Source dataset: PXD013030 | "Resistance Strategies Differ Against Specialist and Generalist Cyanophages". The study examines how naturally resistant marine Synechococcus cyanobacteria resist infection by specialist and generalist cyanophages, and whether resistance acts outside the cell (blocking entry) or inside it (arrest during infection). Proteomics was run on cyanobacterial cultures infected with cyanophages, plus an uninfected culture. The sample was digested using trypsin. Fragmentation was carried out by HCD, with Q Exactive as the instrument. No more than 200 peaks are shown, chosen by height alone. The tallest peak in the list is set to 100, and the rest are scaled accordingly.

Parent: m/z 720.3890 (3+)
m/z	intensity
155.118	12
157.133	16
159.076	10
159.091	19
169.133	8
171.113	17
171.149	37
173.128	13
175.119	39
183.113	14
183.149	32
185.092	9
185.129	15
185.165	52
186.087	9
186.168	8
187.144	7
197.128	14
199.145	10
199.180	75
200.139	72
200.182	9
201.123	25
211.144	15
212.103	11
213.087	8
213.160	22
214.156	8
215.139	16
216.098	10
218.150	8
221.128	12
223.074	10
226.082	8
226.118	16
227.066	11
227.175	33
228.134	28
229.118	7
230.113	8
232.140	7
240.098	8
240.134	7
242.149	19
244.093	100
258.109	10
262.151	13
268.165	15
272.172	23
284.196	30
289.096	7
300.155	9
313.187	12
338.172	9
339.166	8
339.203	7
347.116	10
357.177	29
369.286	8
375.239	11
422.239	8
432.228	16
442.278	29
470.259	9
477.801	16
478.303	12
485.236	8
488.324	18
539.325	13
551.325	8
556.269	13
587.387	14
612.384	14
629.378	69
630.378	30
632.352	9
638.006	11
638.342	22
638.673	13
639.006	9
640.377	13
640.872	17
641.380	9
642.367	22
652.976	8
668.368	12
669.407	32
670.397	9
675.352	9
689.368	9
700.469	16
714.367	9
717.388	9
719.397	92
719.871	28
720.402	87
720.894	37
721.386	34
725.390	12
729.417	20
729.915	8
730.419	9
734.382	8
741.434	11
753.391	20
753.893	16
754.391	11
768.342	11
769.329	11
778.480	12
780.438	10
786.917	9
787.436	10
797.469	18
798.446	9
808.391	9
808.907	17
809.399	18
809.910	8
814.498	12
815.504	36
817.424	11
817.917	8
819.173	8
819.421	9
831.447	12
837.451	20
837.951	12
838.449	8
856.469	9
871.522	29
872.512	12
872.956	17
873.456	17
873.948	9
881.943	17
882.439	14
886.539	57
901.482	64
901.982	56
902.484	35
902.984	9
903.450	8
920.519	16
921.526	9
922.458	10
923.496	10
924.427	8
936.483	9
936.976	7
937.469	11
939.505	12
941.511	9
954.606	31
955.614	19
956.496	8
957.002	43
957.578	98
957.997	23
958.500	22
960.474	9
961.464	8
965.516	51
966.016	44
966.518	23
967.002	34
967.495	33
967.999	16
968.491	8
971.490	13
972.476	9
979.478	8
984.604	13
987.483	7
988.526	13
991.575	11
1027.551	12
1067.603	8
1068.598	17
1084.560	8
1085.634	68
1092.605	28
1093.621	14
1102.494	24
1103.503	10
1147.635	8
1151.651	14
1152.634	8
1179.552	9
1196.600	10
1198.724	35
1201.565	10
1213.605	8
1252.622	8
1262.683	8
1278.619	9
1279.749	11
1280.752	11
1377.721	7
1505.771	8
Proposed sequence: IIGLEQGADDYLGK[Carbamidomethyl]PFLPR
Confidence: 75%
Peak assignments: 175.119 y1 | 272.172 y2 | 629.378 y5 | 814.498 y6 | 871.522 y7 | 984.604 y8 | 1262.683 y10 | 1377.721 y11 | 689.368 y11++ | 1505.771 y13 | 753.391 y13++ | 817.424 y14++ | 881.943 y15++ | 967.002 y17++ | 227.175 b2 | 284.196 b3 | 797.469 y6-NH3 | 808.907 y14-NH3++ | 199.180 a2 | 200.182 a2 iso1 | 630.378 y5 iso1 | 753.893 y13++ iso1 | 754.391 y13++ iso2 | 882.439 y15++ iso1